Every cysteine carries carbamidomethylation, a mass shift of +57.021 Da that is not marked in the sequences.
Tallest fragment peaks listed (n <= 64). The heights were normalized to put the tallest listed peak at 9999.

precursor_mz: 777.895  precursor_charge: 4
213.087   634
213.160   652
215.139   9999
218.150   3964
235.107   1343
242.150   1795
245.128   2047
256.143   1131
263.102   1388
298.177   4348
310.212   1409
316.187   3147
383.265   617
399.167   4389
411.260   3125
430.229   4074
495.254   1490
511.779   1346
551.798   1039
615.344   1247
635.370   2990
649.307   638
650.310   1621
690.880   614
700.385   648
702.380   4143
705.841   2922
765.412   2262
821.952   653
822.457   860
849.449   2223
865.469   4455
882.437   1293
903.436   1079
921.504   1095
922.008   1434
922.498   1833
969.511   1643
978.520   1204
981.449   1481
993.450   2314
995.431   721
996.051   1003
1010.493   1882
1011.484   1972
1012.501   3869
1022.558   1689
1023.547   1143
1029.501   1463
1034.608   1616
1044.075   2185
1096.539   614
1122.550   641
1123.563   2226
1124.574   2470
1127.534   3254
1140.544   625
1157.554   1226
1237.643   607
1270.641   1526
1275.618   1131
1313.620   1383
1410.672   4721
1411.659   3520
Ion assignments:
218.150,y2 +AK
430.229,y4 +PD
615.344,y6 +GK
702.380,y7 +S
849.449,y8 +F
1127.534,y10 +DY
1313.620,y11 +W
1410.672,y12 +P
705.841,y12 2+
215.139,b2 +TL
316.187,b3 +T
298.177,b3-H2O
411.260,b4-H2O
213.087,int PD
235.107,int FS
242.150,int LQ
245.128,int FP
399.167,int PWD
Top hit: TLTLLQTSDLHTNIFPWDYFSGKPDAK (good)
Modified residues: none
Matched intensity: 46%
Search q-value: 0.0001
Protein match: 2',3'-cyclic-nucleotide 2'-phosphodiesterase (MXAN_6266, Q1CYX8)
Position in protein: 30-56
Taxon: Myxococcus xanthus

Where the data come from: The sample was sourced from Myxococcus xanthus DK 1622. Recorded for this sample: strain: DK1622 derivative. Proteolytic enzyme: trypsin. The experiment used Q Exactive as its mass spectrometer.